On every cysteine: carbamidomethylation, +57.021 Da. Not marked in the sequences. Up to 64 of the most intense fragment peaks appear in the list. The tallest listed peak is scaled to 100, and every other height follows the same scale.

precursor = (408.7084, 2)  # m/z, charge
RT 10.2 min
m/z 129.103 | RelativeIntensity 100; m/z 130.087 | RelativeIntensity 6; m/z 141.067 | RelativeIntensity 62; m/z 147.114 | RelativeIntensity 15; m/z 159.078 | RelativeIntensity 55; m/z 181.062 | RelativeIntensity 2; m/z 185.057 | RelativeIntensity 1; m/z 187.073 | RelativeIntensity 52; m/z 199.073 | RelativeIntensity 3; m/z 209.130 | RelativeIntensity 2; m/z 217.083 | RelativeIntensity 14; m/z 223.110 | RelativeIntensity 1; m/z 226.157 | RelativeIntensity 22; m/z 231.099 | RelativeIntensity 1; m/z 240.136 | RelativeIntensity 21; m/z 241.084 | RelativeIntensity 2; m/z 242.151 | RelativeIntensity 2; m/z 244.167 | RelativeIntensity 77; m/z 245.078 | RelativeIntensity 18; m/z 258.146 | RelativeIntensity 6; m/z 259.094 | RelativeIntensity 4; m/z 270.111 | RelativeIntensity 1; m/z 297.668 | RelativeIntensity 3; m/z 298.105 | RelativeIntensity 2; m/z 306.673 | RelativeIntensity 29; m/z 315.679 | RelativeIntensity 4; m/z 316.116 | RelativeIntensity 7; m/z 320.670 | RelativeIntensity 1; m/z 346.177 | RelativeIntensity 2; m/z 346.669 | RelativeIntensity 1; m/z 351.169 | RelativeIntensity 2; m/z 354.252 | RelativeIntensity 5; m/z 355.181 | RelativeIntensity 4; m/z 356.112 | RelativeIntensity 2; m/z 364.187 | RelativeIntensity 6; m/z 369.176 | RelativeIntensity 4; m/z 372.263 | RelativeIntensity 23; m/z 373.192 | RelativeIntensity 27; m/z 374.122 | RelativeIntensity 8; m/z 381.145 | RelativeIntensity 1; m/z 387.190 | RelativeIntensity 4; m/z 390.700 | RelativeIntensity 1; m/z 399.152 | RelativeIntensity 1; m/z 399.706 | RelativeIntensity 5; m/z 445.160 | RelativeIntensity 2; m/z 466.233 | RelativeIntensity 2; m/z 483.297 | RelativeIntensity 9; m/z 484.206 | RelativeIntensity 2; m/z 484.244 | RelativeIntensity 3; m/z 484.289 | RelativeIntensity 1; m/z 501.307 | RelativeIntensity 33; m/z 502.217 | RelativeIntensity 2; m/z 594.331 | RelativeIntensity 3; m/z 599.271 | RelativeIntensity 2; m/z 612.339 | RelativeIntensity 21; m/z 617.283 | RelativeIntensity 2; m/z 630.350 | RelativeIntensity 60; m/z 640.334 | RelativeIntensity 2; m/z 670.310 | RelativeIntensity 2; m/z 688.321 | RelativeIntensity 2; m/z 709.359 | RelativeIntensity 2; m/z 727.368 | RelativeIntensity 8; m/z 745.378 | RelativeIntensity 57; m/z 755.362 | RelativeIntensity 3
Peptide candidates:
- ADEEKPK - 0.99
Mods: none; Chemical formula: C34H57N9O14; Bond coverage: 6 of 6; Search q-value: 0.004; Precursor neutral mass: 815.402 Da
Identified fragments:
m/z 129.103 | RelativeIntensity 100 | label y1-H2O; m/z 130.087 | RelativeIntensity 6 | label y1-NH3; m/z 141.067 | RelativeIntensity 62 | label unknown; m/z 147.114 | RelativeIntensity 15 | label y1; m/z 159.078 | RelativeIntensity 55 | label a2; m/z 181.062 | RelativeIntensity 2 | label unknown; m/z 185.057 | RelativeIntensity 1 | label unknown; m/z 187.073 | RelativeIntensity 52 | label b2; m/z 199.073 | RelativeIntensity 3 | label unknown; m/z 209.130 | RelativeIntensity 2 | label unknown; m/z 217.083 | RelativeIntensity 14 | label int(DE-CO); m/z 223.110 | RelativeIntensity 1 | label unknown; m/z 226.157 | RelativeIntensity 22 | label y2-H2O; m/z 231.099 | RelativeIntensity 1 | label int(EE-CO); m/z 240.136 | RelativeIntensity 21 | label int(EK-H2O); m/z 241.084 | RelativeIntensity 2 | label int(EE-H2O); m/z 242.151 | RelativeIntensity 2 | label y4-H2O++; m/z 244.167 | RelativeIntensity 77 | label y2; m/z 245.078 | RelativeIntensity 18 | label int(DE); m/z 258.146 | RelativeIntensity 6 | label int(EK); m/z 259.094 | RelativeIntensity 4 | label int(EE); m/z 270.111 | RelativeIntensity 1 | label unknown; m/z 297.668 | RelativeIntensity 3 | label unknown; m/z 298.105 | RelativeIntensity 2 | label b3-H2O; m/z 306.673 | RelativeIntensity 29 | label y5-H2O++; m/z 315.679 | RelativeIntensity 4 | label y5++; m/z 316.116 | RelativeIntensity 7 | label b3; m/z 320.670 | RelativeIntensity 1 | label unknown; m/z 346.177 | RelativeIntensity 2 | label unknown; m/z 346.669 | RelativeIntensity 1 | label unknown; m/z 351.169 | RelativeIntensity 2 | label unknown; m/z 354.252 | RelativeIntensity 5 | label y3-H2O; m/z 355.181 | RelativeIntensity 4 | label unknown; m/z 356.112 | RelativeIntensity 2 | label int(DEE-H2O); m/z 364.187 | RelativeIntensity 6 | label y6-H2O++; m/z 369.176 | RelativeIntensity 4 | label int(EEK-H2O); m/z 372.263 | RelativeIntensity 23 | label y3; m/z 373.192 | RelativeIntensity 27 | label y6++; m/z 374.122 | RelativeIntensity 8 | label int(DEE); m/z 381.145 | RelativeIntensity 1 | label unknown; m/z 387.190 | RelativeIntensity 4 | label int(EEK); m/z 390.700 | RelativeIntensity 1 | label unknown; m/z 399.152 | RelativeIntensity 1 | label unknown; m/z 399.706 | RelativeIntensity 5 | label precursor-H2O++; m/z 445.160 | RelativeIntensity 2 | label b4; m/z 466.233 | RelativeIntensity 2 | label unknown; m/z 483.297 | RelativeIntensity 9 | label y4-H2O; m/z 484.206 | RelativeIntensity 2 | label unknown; m/z 484.244 | RelativeIntensity 3 | label int(EEKP); m/z 484.289 | RelativeIntensity 1 | label unknown; m/z 501.307 | RelativeIntensity 33 | label y4; m/z 502.217 | RelativeIntensity 2 | label int(DEEK); m/z 594.331 | RelativeIntensity 3 | label unknown; m/z 599.271 | RelativeIntensity 2 | label unknown; m/z 612.339 | RelativeIntensity 21 | label y5-H2O; m/z 617.283 | RelativeIntensity 2 | label unknown; m/z 630.350 | RelativeIntensity 60 | label y5; m/z 640.334 | RelativeIntensity 2 | label unknown; m/z 670.310 | RelativeIntensity 2 | label b6; m/z 688.321 | RelativeIntensity 2 | label unknown; m/z 709.359 | RelativeIntensity 2 | label unknown; m/z 727.368 | RelativeIntensity 8 | label y6-H2O; m/z 745.378 | RelativeIntensity 57 | label y6; m/z 755.362 | RelativeIntensity 3 | label unknown

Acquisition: Protein digestion was performed with trypsin. Acquisition details: instrument Orbitrap Exploris 480, fragmentation HCD.